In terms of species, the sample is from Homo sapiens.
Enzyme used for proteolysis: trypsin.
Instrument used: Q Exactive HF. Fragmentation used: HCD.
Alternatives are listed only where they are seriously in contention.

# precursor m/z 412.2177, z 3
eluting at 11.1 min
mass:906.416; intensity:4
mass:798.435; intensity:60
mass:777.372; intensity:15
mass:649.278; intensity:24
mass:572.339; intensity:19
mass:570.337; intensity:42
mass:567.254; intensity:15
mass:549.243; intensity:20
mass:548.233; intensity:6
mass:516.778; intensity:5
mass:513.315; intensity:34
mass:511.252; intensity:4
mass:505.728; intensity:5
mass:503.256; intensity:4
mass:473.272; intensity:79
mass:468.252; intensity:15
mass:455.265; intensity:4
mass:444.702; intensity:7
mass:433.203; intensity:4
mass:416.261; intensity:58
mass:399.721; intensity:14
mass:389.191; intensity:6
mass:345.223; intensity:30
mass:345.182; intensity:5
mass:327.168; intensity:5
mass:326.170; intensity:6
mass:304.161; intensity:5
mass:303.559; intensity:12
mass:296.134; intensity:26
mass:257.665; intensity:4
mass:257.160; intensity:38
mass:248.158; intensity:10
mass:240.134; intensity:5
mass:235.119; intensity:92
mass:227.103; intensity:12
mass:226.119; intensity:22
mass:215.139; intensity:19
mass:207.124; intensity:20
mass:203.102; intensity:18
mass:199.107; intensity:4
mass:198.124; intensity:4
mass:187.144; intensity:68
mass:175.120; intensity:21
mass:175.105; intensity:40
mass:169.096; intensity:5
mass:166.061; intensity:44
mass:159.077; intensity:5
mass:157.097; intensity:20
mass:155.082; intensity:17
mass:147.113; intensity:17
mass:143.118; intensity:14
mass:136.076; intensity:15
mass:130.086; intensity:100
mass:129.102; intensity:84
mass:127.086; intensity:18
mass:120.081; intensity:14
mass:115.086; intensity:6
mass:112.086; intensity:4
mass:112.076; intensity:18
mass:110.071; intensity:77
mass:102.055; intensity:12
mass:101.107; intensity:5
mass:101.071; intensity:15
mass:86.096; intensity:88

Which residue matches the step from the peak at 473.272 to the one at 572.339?
That is a gap of 99.067, so it matches valine (V) (residue mass 99.068).

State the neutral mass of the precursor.
1233.631 Da [(m/z − 1.00728) × 3].

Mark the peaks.
147.113 = y1 +K, 248.158 = y2 +T, 473.272 = y4 +PQ, 572.339 = y5 +V, 798.435 = y7 +PE, 399.721 = y7²⁺, 468.252 = y8²⁺ +H, 516.778 = y9²⁺ +P, 203.102 = b2 +TT, 129.102 = y1-H2O, 130.086 = y1-NH3, 455.265 = y4-H2O, 175.105 = a2, 326.170 = int. PEV, 327.168 = int. PQT, 101.071 = Q immonium, 101.107 = K immonium, 102.055 = E immonium, 110.071 = H immonium

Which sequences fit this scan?
#1 TTPHPEVPQTK, confident, 99%

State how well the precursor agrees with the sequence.
theoretical_mz=412.2191; error=-3.3 ppm.

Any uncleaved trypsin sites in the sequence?
No.